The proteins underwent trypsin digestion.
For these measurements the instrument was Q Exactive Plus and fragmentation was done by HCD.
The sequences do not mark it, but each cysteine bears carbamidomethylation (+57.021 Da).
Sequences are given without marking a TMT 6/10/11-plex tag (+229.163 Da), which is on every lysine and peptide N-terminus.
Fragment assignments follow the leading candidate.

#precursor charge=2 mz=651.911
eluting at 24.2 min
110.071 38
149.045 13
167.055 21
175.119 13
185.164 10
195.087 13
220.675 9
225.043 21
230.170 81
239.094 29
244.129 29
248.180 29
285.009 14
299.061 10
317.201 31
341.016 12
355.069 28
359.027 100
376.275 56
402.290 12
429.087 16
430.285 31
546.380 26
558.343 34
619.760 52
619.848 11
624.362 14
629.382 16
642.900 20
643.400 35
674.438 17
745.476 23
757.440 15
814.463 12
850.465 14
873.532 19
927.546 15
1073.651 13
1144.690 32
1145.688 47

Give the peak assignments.
mz,ion
376.28,y1
546.38,y3
674.44,y4
745.48,y5
873.53,y6
317.20,b1
430.29,b2
558.34,b3
629.38,b4
757.44,b5
814.46,b6
927.55,b7
402.29,a2
642.90,prec-H2O 2+
643.40,prec-NH3 2+
230.17,whole tag

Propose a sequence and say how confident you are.
  SIQAQGIK, 99%

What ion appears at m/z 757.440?
m/z 757.440 is identified as b5, representing the first 5 residues (SIQAQ), charge 1+.

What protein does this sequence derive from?
S41 family peptidase (E8L03_06145, A0ABX6NFZ7), residues 341 to 348; the same sequence is also encoded elsewhere (other genes: 1).

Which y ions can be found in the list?
y1, y3, y4, y5 and y6.